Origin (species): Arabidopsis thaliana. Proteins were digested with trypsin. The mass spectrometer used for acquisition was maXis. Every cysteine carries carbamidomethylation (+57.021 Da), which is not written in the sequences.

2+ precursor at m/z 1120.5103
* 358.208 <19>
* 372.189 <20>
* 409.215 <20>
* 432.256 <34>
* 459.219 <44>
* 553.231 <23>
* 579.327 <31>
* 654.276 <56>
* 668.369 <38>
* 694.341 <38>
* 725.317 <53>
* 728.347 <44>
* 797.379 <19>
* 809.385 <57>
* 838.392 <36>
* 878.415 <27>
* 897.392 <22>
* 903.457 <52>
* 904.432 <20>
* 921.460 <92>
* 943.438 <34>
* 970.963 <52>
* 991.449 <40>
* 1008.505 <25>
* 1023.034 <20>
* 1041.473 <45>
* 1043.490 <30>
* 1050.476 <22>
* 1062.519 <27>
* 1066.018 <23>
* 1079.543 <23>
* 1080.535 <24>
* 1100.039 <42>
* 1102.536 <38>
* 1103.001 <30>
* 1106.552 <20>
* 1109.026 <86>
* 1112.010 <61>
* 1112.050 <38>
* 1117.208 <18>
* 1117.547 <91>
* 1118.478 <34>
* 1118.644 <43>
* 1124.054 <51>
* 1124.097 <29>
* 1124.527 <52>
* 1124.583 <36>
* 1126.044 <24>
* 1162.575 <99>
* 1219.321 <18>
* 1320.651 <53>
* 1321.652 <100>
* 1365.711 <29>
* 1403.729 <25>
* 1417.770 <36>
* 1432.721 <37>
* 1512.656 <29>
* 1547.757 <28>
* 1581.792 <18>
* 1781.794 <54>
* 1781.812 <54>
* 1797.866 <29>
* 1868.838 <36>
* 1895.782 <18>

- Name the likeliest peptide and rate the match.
  ASVNSPTASQMDELDDFSIGR
Estimated confidence: confident, 99%
Not ruled out: none found

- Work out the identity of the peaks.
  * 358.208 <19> [none]
* 372.189 <20> [b4+]
* 409.215 <20> [none]
* 432.256 <34> [y4+]
* 459.219 <44> [b5+]
* 553.231 <23> [none]
* 579.327 <31> [y5+]
* 654.276 <56> [none]
* 668.369 <38> [none]
* 694.341 <38> [y6+]
* 725.317 <53> [none]
* 728.347 <44> [b8+]
* 797.379 <19> [b9-H2O+]
* 809.385 <57> [y7+]
* 838.392 <36> [none]
* 878.415 <27> [none]
* 897.392 <22> [none]
* 903.457 <52> [none]
* 904.432 <20> [none]
* 921.460 <92> [none]
* 943.438 <34> [b10+]
* 970.963 <52> [none]
* 991.449 <40> [none]
* 1008.505 <25> [none]
* 1023.034 <20> [none]
* 1041.473 <45> [y19++]
* 1043.490 <30> [none]
* 1050.476 <22> [none]
* 1062.519 <27> [none]
* 1066.018 <23> [none]
* 1079.543 <23> [none]
* 1080.535 <24> [none]
* 1100.039 <42> [none]
* 1102.536 <38> [none]
* 1103.001 <30> [none]
* 1106.552 <20> [none]
* 1109.026 <86> [none]
* 1112.010 <61> [precursor-NH3++]
* 1112.050 <38> [none]
* 1117.208 <18> [none]
* 1117.547 <91> [none]
* 1118.478 <34> [none]
* 1118.644 <43> [none]
* 1124.054 <51> [none]
* 1124.097 <29> [none]
* 1124.527 <52> [none]
* 1124.583 <36> [none]
* 1126.044 <24> [none]
* 1162.575 <99> [none]
* 1219.321 <18> [none]
* 1320.651 <53> [none]
* 1321.652 <100> [none]
* 1365.711 <29> [none]
* 1403.729 <25> [none]
* 1417.770 <36> [none]
* 1432.721 <37> [none]
* 1512.656 <29> [y13+]
* 1547.757 <28> [none]
* 1581.792 <18> [none]
* 1781.794 <54> [y16+]
* 1781.812 <54> [none]
* 1797.866 <29> [none]
* 1868.838 <36> [y17+]
* 1895.782 <18> [b18+]

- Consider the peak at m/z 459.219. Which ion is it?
  Assignment for m/z 459.219: b5+, i.e. the first 5 residues (ASVNS), charge 1+.

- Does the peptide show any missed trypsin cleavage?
  Count: 0.

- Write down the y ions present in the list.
  y4, y5, y6, y7, y13, y16, y17 and y19.

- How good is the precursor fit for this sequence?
  The deviation from the calculated m/z of 1120.5104 is -0.1 ppm.